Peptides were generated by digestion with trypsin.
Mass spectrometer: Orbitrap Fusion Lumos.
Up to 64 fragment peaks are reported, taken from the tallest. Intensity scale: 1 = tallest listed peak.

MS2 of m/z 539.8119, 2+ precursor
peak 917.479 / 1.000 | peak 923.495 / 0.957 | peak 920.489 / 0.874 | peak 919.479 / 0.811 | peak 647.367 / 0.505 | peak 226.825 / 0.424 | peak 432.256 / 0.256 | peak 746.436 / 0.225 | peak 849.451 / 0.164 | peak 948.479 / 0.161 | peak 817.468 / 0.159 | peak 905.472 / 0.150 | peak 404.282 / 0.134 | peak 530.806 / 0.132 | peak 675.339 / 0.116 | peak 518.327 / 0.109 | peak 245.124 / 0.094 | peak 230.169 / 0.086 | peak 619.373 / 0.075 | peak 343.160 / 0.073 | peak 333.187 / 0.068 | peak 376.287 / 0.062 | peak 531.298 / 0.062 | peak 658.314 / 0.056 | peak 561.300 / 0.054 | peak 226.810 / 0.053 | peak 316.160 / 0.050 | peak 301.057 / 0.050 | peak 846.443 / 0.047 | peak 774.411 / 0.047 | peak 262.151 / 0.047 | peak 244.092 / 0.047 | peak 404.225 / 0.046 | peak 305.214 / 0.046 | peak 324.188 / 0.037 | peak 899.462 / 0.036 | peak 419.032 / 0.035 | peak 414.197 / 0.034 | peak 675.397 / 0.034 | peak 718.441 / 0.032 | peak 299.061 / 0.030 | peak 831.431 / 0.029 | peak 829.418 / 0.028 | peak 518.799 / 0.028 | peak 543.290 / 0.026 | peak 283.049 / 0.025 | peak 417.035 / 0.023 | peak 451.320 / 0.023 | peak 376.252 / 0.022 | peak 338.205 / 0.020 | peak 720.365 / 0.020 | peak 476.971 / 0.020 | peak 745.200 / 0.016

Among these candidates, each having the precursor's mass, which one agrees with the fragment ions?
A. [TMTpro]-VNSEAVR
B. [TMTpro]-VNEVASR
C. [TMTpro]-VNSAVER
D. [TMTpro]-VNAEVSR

(B)

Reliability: 99%
Fragment assignments: y2 at 262.151, y3 at 333.187, y4 at 432.256, y5 at 561.300, y6 at 675.339, b1 at 404.282, b2 at 518.327, b3 at 647.367, b4 at 746.436, b5 at 817.468, y2-NH3 at 245.124, y3-NH3 at 316.160, y5-H2O at 543.290, y6-NH3 at 658.314, a1 at 376.287, a3 at 619.373, a4 at 718.441, precursor-H2O^2+ at 530.806, precursor-NH3^2+ at 531.298, internal NEV at 343.160, internal NEVA at 414.197, intact tag at 305.214